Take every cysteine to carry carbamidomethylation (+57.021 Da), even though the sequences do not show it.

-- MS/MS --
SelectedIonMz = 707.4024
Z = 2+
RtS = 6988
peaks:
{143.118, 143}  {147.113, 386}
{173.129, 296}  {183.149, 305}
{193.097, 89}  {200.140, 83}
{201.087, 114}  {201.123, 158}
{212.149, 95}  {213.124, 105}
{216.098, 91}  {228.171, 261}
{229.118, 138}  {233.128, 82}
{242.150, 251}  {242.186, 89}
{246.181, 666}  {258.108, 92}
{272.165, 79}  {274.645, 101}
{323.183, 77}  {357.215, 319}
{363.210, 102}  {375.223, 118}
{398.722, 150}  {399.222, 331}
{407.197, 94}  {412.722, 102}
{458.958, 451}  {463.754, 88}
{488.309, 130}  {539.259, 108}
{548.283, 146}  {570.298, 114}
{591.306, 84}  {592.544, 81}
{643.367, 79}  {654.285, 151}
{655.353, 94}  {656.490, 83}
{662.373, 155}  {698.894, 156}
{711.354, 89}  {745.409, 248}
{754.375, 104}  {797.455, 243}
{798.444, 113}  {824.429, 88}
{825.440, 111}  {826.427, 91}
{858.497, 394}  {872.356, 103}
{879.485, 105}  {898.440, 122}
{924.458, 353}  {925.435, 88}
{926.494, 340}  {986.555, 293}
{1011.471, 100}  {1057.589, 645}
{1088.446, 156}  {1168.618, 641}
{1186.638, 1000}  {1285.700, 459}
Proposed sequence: KVEAQLQELQ[+0.9840]VK
How sure: almost certain, 99%
Modifications: deamidation on Q10; Elemental formula: C62H108N16O21; Calculated monoisotopic mass: 1412.7875 Da; Precursor error: +1.9 ppm; Share of listed intensity explained: 56%; Bonds covered: 11 of 11; Species: Homo sapiens; Residues whose order the peaks leave open: none
Assigned peaks:
  147.113 y1
  201.087 int(EA)
  201.123 int(VE-CO)
  228.171 b2
  229.118 int(VE)
  242.150 int(QL)
  246.181 y2
  258.108 int(QE)
  357.215 b3
  375.223 y3
  463.754 b8^2
  488.309 y4
  698.894 p-NH3^2
  745.409 y6
  797.455 b7
  858.497 y7
  926.494 b8
  986.555 y8
  1057.589 y9
  1168.618 b10
  1186.638 y10
  1285.700 y11

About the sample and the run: Sample species: Homo sapiens. SILAC arginine labelling, urea lysis, 1:1 mixing, Lys-C and trypsin digestion, HILIC peptide fractionation, nano reversed-phase C18 50 cm column LC-MS/MS on a Q Exactive, Top10 data-dependent acquisition. Recorded for this sample: strain: U2OS; material: whole cell lysate; method: SILAC (light vs heavy arginine), Q Exactive Top10 DDA. Proteolysis was carried out with trypsin. Fragmentation technique: HCD.